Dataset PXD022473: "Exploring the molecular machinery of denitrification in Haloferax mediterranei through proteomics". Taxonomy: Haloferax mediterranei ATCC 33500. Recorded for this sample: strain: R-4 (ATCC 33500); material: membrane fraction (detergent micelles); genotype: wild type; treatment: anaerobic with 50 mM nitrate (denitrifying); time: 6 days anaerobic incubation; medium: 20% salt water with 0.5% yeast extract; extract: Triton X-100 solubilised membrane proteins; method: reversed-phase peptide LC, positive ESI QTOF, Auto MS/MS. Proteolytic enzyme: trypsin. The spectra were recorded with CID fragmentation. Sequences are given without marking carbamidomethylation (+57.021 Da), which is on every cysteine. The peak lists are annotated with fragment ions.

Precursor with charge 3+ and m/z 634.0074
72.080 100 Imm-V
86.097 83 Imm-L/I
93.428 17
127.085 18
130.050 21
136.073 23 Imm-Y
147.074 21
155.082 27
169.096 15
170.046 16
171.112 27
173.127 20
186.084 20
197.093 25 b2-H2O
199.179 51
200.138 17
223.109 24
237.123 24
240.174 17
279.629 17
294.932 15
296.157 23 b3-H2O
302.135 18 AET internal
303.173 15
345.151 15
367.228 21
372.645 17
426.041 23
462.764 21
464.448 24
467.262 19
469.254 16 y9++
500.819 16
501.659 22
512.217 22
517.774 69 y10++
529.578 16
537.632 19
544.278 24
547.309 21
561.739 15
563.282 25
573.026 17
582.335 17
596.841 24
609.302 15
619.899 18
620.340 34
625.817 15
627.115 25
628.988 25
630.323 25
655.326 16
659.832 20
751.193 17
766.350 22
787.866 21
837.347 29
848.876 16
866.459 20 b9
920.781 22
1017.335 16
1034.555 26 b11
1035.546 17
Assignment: [+26.0157]-TSVPGIVGEPAETAVGYVK (long shot)